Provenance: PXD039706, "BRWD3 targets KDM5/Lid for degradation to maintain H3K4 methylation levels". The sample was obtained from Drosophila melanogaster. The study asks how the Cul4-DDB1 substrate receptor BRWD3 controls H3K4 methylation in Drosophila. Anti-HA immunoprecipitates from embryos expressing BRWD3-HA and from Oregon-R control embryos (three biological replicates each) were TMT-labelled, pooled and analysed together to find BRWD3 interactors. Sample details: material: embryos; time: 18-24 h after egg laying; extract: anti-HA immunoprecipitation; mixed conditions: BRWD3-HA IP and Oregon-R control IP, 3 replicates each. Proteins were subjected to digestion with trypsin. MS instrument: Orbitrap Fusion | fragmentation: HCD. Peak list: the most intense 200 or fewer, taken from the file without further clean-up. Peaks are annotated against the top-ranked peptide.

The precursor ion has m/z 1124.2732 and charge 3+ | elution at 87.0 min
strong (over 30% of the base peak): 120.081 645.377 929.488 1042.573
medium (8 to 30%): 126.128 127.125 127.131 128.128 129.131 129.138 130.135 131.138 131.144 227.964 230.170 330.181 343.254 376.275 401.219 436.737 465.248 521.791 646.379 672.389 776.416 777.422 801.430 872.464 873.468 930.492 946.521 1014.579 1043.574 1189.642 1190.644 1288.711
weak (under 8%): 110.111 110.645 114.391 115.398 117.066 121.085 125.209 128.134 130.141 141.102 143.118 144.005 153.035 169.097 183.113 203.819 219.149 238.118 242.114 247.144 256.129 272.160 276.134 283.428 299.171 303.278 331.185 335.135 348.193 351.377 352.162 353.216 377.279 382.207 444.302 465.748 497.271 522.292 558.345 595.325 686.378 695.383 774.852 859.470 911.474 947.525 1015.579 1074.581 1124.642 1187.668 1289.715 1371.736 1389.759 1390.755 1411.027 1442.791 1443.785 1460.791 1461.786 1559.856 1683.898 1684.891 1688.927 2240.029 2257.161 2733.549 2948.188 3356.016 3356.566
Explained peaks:
120.081  F immonium
121.085  F immonium M+1
126.128  reporter
127.125  reporter
127.131  reporter
128.128  reporter
128.134  reporter
129.131  reporter
129.138  reporter
130.135  reporter
130.141  reporter
131.138  reporter
131.144  reporter
141.102  int. PA-CO
169.097  int. PA
219.149  int. FV-CO
230.170  tag ion
238.118  int. SPA-H2O
242.114  int. PGS
247.144  int. FV
256.129  int. SPA
272.160  int. VTA
299.171  int. AVQ
330.181  int. FVT-H2O
331.185  int. FVT-H2O M+1
343.254  b1
348.193  int. FVT
376.275  y1
377.279  y1 M+1
382.207  int. VQPG
436.737  y6-NH3(2+)
444.302  b2
465.248  y7-NH3(2+)
465.748  y7-NH3(2+) M+1
497.271  int. PASLQ
558.345  b4
645.377  y4
646.379  y4 M+1
672.389  b5
776.416  y5
777.422  y5 M+1
801.430  b6
872.464  b7
873.468  b7 M+1
911.474  b8-H2O
929.488  b8
930.492  b8 M+1
946.521  y7
947.525  y7 M+1
1014.579  a9
1015.579  a9 M+1
1042.573  b9
1043.574  b9 M+1
1074.581  y8
1187.668  y9
1189.642  b10
1190.644  b10 M+1
1288.711  b11
1289.715  b11 M+1
1371.736  b12-H2O
1389.759  b12
1390.755  b12 M+1
1442.791  y12
1443.785  y12 M+1
1460.791  b13
1461.786  b13 M+1
1559.856  b14
1683.898  y15
1684.891  y15 M+1
Top candidate: [TMT6plex]-LTGGNEAGIFVTAVQPGSPASLQGLMPGDK[TMT6plex] (very strong, 99%)
Formula: C143[13C]8H246N36[15N]2O46S; Theoretical neutral mass: 3369.8008 Da; Error: -0.9 ppm; Explained intensity: 85%; Precursor neutral mass: 3369.798 Da; Residues the ladder does not order: P16-S18, P19-S21, G24-L25, P27-D29